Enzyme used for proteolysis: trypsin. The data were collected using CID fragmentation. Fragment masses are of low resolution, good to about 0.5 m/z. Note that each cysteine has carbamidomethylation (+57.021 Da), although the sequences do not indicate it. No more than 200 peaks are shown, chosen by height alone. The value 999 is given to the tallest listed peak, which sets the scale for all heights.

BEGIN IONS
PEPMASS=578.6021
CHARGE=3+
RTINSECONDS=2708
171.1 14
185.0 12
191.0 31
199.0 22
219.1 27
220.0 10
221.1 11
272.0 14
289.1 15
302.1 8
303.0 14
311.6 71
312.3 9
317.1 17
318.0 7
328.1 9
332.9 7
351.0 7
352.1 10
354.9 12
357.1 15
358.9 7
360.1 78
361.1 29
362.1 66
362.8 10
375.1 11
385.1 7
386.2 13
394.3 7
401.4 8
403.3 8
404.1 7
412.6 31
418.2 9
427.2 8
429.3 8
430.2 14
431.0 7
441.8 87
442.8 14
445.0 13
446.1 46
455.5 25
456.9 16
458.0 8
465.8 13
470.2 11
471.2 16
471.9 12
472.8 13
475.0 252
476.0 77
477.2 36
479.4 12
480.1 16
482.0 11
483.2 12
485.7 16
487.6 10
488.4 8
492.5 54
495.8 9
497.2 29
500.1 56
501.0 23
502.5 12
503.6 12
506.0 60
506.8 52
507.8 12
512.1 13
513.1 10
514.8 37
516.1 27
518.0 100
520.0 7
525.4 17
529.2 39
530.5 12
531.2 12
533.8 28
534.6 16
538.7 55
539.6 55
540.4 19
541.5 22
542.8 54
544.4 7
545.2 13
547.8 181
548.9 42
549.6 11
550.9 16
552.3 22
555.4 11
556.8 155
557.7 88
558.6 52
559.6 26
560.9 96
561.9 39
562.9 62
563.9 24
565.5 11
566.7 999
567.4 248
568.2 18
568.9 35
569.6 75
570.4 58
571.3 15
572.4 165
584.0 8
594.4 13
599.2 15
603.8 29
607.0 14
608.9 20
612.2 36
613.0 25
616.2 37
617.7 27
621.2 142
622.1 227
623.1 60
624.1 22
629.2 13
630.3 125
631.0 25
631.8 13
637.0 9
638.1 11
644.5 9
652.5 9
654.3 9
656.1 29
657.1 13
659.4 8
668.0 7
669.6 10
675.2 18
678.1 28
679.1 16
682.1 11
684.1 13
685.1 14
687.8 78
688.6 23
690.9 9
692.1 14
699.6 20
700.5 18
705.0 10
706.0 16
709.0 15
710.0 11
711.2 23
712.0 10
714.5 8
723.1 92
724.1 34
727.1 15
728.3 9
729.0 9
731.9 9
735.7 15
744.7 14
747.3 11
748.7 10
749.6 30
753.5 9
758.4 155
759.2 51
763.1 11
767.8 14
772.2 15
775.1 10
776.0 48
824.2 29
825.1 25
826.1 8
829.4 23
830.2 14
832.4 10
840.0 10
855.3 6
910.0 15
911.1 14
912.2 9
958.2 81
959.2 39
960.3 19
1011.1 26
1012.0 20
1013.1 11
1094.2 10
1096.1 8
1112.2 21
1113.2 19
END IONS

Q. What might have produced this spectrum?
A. AFVEHYYTTFDANR
How sure: 0.99

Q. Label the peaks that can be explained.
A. 191.0: a2, 219.1: b2, 360.1: y3, 412.6: y7^2+, 475.0: y4, 476.0: y4 isotope, 547.8: b9-H2O^2+, 556.8: b9^2+, 566.7: y9-H2O^2+, 572.4: parent-H2O^3+, 621.2: b10-H2O^2+, 622.1: y5, 623.1: y5 isotope, 630.3: b10^2+, 687.8: b11^2+, 723.1: y6 or b12^2+, 758.4: y12^2+, 824.2: y7

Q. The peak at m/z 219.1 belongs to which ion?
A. The ion b2 gives the peak at m/z 219.1; it corresponds to the first 2 residues (AF), charge 1+.

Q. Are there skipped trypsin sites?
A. Zero missed sites.